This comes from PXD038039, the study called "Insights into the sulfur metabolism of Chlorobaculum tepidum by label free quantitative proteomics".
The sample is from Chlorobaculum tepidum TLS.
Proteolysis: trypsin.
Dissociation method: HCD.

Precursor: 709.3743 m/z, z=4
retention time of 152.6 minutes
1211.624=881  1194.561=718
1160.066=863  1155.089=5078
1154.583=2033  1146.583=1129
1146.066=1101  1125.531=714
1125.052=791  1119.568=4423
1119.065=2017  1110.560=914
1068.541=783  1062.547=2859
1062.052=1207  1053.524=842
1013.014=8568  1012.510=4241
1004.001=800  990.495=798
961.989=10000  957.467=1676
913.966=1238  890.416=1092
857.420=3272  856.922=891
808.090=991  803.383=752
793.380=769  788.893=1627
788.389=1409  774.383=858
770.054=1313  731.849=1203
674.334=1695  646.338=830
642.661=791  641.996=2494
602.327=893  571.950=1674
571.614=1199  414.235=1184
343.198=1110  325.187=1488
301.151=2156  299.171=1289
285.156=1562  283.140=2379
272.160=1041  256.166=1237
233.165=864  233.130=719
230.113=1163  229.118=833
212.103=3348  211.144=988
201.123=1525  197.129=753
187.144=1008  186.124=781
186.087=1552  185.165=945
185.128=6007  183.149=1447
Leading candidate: IAASAIANVTPLHLDFSRPEEAAGLDR - 99%
PTMs: none
Precursor mass error: -1.5 ppm
Share of listed intensity explained: 70%
Bond coverage: 15 of 26
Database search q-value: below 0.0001
Species: Chlorobaculum tepidum
Neutral mass: 2833.468 Da
Ion assignments:
  185.128 b2
  212.103 int(AAS-H2O)
  230.113 int(AAS)
  256.166 b3
  272.160 int(SAI)
  285.156 int(ANV)
  299.171 int(IAN)
  301.151 int(AASA)
  325.187 b4-H2O
  343.198 b4
  414.235 b5
  571.614 y15+++
  571.950 y15+++ iso1
  602.327 y6
  674.334 y12++
  731.849 y13++
  770.054 y21+++
  788.389 y14++
  788.893 y14++ iso1
  856.922 y15++
  957.467 y9
  961.989 y17++
  1004.001 y18-NH3++
  1012.510 y18++
  1013.014 y18++ iso1
  1053.524 y19-NH3++
  1062.052 y19++
  1062.547 y19++ iso1
  1110.560 y20-NH3++
  1119.065 y20++
  1119.568 y20++ iso1
  1146.066 y21-NH3++
  1154.583 y21++
  1155.089 y21++ iso1